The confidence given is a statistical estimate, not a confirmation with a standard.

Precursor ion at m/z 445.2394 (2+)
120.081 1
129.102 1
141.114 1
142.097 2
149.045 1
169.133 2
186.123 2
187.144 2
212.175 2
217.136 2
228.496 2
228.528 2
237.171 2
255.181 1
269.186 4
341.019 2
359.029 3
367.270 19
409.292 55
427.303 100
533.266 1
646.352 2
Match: KDLEQTR
How sure: 0.90
PTMs: none; Monoisotopic mass: 888.4665 Da; Error: -2.5 ppm; Intensity explained: 1%; Cleavages seen: 2 of 6; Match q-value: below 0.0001; Protein: Unconventional myosin-Va (MYO5A, Q9Y4I1); Residues: 997-1003; Species: Homo sapiens; Precursor neutral mass: 888.464 Da; Order not shown by the fragments: K1-D2, E4-R7
Annotation:
* 533.27 = y4
* 646.35 = y5

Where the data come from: This sample is of Homo sapiens origin. Sample details: strain: A549; material: cells. Enzyme used for proteolysis: trypsin. The instrument was Orbitrap Exploris 480, and the fragmentation method was HCD.